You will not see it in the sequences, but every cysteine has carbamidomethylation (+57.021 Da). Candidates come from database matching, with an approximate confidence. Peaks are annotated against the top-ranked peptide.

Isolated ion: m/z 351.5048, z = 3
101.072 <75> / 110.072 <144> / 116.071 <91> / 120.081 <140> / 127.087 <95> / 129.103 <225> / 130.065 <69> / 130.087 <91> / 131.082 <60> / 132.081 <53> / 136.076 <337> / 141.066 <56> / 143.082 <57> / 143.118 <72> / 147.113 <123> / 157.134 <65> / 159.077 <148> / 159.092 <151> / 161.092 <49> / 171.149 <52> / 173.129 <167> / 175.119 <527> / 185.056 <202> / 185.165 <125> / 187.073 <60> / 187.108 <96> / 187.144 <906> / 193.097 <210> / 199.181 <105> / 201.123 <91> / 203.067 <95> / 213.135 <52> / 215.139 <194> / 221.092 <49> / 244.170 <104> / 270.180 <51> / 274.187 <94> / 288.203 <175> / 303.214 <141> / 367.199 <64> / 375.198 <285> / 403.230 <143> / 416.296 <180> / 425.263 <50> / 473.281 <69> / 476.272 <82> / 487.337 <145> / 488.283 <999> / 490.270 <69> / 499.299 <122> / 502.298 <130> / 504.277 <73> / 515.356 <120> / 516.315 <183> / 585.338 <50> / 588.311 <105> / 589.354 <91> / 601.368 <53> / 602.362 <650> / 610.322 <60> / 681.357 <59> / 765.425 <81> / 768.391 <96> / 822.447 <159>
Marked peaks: 136.076 imm(Y) | 175.119 y(1) | 203.067 a(2) | 244.170 y(4)^2 | 303.214 y(2) | 416.296 y(3) | 487.337 y(4) | 585.338 y(5)-NH3 | 602.362 y(5) | 765.425 y(6) | 822.447 y(7)
Suggested sequence: DDGYDAIKR (confident)
PTMs: none | Chemical formula: C44H69N13O17 | Precursor mass error: -0.8 ppm | Intensity explained: 25% | Cleavages seen: 7 of 8 | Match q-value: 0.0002 | Precursor neutral mass: 1051.493 Da

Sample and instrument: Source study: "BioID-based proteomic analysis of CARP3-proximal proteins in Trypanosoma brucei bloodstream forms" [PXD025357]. The sample was prepared from Trypanosoma brucei. Recorded for this sample: material: cells; time: bloodstream form. The protease here was trypsin. Instrument for these spectra: Q Exactive. The software merged each recognised isotope cluster into one peak at charge 1.